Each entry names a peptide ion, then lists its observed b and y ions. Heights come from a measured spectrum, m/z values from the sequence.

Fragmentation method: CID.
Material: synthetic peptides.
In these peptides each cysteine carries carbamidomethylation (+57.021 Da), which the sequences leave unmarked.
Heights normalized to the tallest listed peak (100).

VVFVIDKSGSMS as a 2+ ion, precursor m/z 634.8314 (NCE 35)
1163.613|3[b11] 1070.519|55[y10]
1032.572|43[b10] 945.540|10[b9]
923.450|30[y9] 888.519|12[b8]
824.382|100[y8] 801.487|11[b7]
711.298|72[y7] 673.392|13[b6]
596.271|16[y6] 585.297|4[y11(2+)]
582.310|41[b11(2+)] 558.365|41[b5]
535.763|59[y10(2+)] 516.790|11[b10(2+)]
473.274|2[b9(2+)] 468.176|10[y5]
445.281|44[b4] 444.763|1[b8(2+)]
412.695|2[y8(2+)] 381.144|4[y4]
346.213|34[b3] 324.122|2[y3]
298.639|3[y6(2+)] 237.090|6[y2]
199.144|9[b2]

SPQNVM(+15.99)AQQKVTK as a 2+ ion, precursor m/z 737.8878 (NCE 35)
1328.663|21[b12] 1290.683|9[y11]
1227.615|79[b11] 1162.625|50[y10]
1128.547|26[b10] 1048.582|38[y9]
1000.452|38[b9] 949.514|100[y8]
872.393|12[b8] 802.478|59[y7]
694.372|56[y12(2+)] 673.297|47[b6]
664.835|44[b12(2+)] 645.845|65[y11(2+)]
614.311|62[b11(2+)] 603.382|26[y5]
581.816|32[y10(2+)] 564.777|6[b10(2+)]
526.262|44[b5] 475.324|38[y4]
427.194|21[b4] 347.229|29[y3]
248.160|29[y2]

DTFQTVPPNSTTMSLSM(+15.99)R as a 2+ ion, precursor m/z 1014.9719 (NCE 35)
1436.687|2[y13] 1337.619|100[y12]
833.400|1[y15(2+)] 692.325|12[b6]
669.313|3[y12(2+)] 593.257|2[b5]

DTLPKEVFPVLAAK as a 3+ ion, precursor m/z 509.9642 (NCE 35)
930.493|20[b8] 783.425|35[b7]
745.461|7[y7] 684.356|4[b6]
656.405|37[y12(2+)] 620.353|2[b11(2+)]
599.863|57[y11(2+)] 598.392|100[y6]
563.811|2[b10(2+)] 501.340|9[y5]
465.750|47[b8(2+)] 402.271|6[y4]
392.216|7[b7(2+)] 373.234|17[y7(2+)]
342.682|2[b6(2+)] 330.166|3[b3]
299.700|63[y6(2+)] 289.187|2[y3]
217.082|5[b2] 201.639|2[y4(2+)]

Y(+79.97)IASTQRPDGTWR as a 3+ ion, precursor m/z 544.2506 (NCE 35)
900.398|3[b7] 744.296|3[b6]
731.347|6[y6] 694.357|3[y12(2+)]
637.815|100[y11(2+)] 602.297|51[y10(2+)]
558.781|15[y9(2+)] 519.267|8[y4]
515.190|6[b4] 508.257|12[y8(2+)]
499.229|1[b8(2+)] 450.702|6[b7(2+)]
444.228|8[y7(2+)] 428.158|13[b3]
366.177|10[y6(2+)] 357.121|21[b2]

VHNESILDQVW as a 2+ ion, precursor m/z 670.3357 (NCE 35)
1135.574|69[b10] 1036.506|36[b9]
908.447|16[b8] 860.451|1[y7]
793.420|36[b7] 773.419|3[y6]
680.336|18[b6] 660.335|20[y5]
568.291|100[b10(2+)] 567.252|5[b5]
547.251|15[y4] 518.757|45[b9(2+)]
480.220|3[b4] 454.727|8[b8(2+)]
432.224|6[y3] 304.166|14[y2]
237.135|2[b2] 205.097|15[y1]

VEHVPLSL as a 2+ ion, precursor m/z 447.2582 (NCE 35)
762.414|68[b7] 675.382|100[b6]
665.398|4[y6] 562.298|4[b5]
528.339|2[y5] 465.246|42[b4]
429.271|47[y4] 381.711|46[b7(2+)]
366.177|9[b3] 338.195|4[b6(2+)]
332.218|7[y3] 229.118|3[b2]
219.134|57[y2] 132.102|10[y1]

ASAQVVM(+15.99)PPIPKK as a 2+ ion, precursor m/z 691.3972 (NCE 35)
1235.682|6[b12] 1152.681|5[y10]
1107.587|1[b11] 1024.622|35[y9]
1010.534|67[b10] 925.554|82[y8]
897.450|2[b9] 826.486|48[y7]
800.397|2[b8] 703.344|21[b7]
679.450|100[y6] 655.879|12[y12(2+)]
618.344|23[b12(2+)] 612.363|15[y11(2+)]
582.397|3[y5] 576.844|12[y10(2+)]
556.309|14[b6] 512.815|4[y9(2+)]
485.345|3[y4] 463.281|1[y8(2+)]
457.241|20[b5] 413.746|2[y7(2+)]
372.261|70[y3] 358.172|8[b4]
340.229|3[y6(2+)] 275.208|4[y2]
230.114|1[b3]

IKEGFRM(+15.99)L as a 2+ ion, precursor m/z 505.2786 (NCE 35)
896.466|2[y7] 768.371|100[y6]
731.420|2[b6] 639.328|31[y5]
582.307|3[y4] 575.319|5[b5]
448.737|62[y7(2+)] 439.731|5[b7(2+)]
435.238|3[y3] 428.250|1[b4]
371.229|12[b3] 242.186|16[b2]

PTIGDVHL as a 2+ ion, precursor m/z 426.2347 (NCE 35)
754.409|27[y7] 720.367|8[b7]
653.362|100[y6] 583.309|10[b6]
540.278|53[y5] 484.240|75[b5]
483.256|5[y4] 377.708|2[y7(2+)]
369.213|36[b4] 368.229|91[y3]
360.687|97[b7(2+)] 327.184|2[y6(2+)]
312.192|7[b3] 270.642|2[y5(2+)]
269.161|12[y2] 199.108|38[b2]
132.102|2[y1]

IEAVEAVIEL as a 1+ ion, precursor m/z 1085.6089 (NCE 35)
972.525|5[y9] 954.514|100[b9]
843.482|3[y8] 825.472|65[b8]
772.445|3[y7] 712.388|57[b7]
673.377|3[y6] 613.319|16[b6]
544.334|3[y5] 542.282|5[b5]
413.239|3[b4]

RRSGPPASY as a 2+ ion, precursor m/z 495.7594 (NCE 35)
834.410|4[y8] 809.438|5[b8]
722.406|1[b7] 678.309|13[y7]
591.277|20[y6] 554.316|7[b5]
534.256|42[y5] 457.263|34[b4]
437.203|13[y4] 417.709|27[y8(2+)]
405.222|100[b8(2+)] 400.242|4[b3]
361.706|35[b7(2+)] 340.150|11[y3]
326.188|18[b6(2+)] 313.210|4[b2]
269.113|54[y2] 182.081|31[y1]

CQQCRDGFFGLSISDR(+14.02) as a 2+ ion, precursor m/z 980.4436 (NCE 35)
1771.753|79[b15] 1569.694|10[b13]
1456.610|5[b12] 1383.702|1[y12]
1369.578|16[b11] 1256.494|4[b10]
1227.600|16[y11] 1199.472|8[b9]
1112.573|100[y10] 1055.552|4[y9]
1052.404|7[b8] 908.484|12[y8]
905.335|8[b7] 900.428|9[y15(2+)]
886.380|3[b15(2+)] 848.314|89[b6]
836.399|10[y14(2+)] 828.867|3[b14(2+)]
785.350|2[b13(2+)] 772.370|18[y13(2+)]
761.415|13[y7] 733.287|8[b5]
704.394|5[y6] 692.354|10[y12(2+)]
685.292|8[b11(2+)] 600.240|3[b9(2+)]
591.310|12[y5] 556.790|23[y10(2+)]
526.705|3[b8(2+)] 504.278|1[y4]
454.745|1[y8(2+)] 417.155|3[b3]
391.194|3[y3] 304.162|4[y2]

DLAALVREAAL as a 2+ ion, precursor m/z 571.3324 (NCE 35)
1010.563|9[b10] 939.526|28[b9]
913.547|3[y9] 868.489|3[b8]
842.509|3[y8] 771.472|6[y7]
739.446|3[b7] 658.388|10[y6]
583.345|4[b6] 559.320|8[y5]
505.785|100[b10(2+)] 484.277|8[b5]
470.267|18[b9(2+)] 457.277|2[y9(2+)]
434.748|2[b8(2+)] 403.219|2[y4]
371.193|5[b4] 300.155|3[b3]
229.118|2[b2] 203.139|7[y2]